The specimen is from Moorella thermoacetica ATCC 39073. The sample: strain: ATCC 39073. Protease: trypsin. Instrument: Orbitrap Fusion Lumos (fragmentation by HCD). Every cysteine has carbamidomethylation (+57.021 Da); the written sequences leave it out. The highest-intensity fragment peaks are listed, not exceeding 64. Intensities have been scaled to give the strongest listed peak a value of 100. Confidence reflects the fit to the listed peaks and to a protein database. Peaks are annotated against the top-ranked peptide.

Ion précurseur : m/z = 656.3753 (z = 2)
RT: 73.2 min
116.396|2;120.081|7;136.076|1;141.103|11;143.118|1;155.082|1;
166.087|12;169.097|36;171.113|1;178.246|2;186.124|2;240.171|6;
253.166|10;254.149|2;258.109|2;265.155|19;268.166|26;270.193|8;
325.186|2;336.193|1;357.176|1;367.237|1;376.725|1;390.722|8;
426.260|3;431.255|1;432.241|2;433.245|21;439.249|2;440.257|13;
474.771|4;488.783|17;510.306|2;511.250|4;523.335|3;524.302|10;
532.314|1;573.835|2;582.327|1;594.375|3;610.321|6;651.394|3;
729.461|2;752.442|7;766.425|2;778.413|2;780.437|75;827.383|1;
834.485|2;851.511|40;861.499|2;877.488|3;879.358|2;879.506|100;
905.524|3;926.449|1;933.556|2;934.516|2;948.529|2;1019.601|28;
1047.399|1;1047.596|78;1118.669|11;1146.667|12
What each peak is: y1 +F (166.087); y2 +V (265.155); y3 +A (336.193); y4 +P (433.245); y5 +V (532.314); b2 +LR (270.193); b5 +PGV (523.335); b6 +A (594.375); b7 +G (651.394); b8 +E (780.437); b8²⁺ (390.722); b9 +V (879.506); b9²⁺ (440.257); b10²⁺ +P (488.783); b11 +A (1047.596); b11²⁺ (524.302); b12 +V (1146.667); b12²⁺ (573.835); b2-NH3 (253.166); b9-H2O (861.499); b9-H2O²⁺ (431.255); a8 (752.442); a9 (851.511); a11 (1019.601); a12 (1118.669); internal PA-CO (141.103); internal VA-CO (143.118); internal PG (155.082); internal PA (169.097); internal VA (171.113); internal PGV (254.149); internal AGE (258.109); internal VPA (268.166); internal PGVA (325.186); internal VAGE (357.176); internal VPAV (367.237); internal PGVAGE (511.250); Imm-F (120.081)
Match: LRPGVAGEVPAVF
Estimated confidence: 0.99
Modified residues: none; Error: +1.0 ppm; Cleavages seen: 9 of 12; Protein: SLH domain-containing protein (Moth_2088, Q2RGQ8); Residues: 208-220; Species: Moorella thermoacetica; Stretches of unproven order: L1-R2, P3-V5